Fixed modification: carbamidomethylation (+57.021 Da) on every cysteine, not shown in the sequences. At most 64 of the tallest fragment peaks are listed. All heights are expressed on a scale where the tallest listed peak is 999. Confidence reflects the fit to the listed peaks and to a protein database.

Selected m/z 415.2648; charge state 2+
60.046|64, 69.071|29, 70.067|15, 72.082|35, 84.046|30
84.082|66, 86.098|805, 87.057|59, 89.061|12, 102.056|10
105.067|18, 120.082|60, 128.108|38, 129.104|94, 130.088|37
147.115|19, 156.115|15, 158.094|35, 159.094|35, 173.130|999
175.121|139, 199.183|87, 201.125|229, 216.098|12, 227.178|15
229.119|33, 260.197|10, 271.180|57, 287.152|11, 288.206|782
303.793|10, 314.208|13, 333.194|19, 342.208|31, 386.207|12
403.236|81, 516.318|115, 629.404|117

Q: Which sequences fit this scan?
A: ISLIN[Deamidated]LR, 0.99

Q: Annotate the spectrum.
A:
m/z 60.05: Imm-S
m/z 86.10: Imm-L/I
m/z 158.09: y1-NH3+
m/z 173.13: a2+
m/z 175.12: y1+
m/z 199.18: internal LI-CO
m/z 201.13: b2+
m/z 227.18: internal LI
m/z 229.12: internal IN[Deamidated]
m/z 271.18: y2-NH3+
m/z 288.21: y2+
m/z 314.21: b3+
m/z 342.21: internal LIN[Deamidated]
m/z 386.21: y3-NH3+
m/z 403.24: y3+
m/z 516.32: y4+
m/z 629.40: y5+

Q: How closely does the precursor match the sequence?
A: Theoretical m/z = 415.2607, thus error = +9.8 ppm.

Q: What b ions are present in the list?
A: b2 and b3.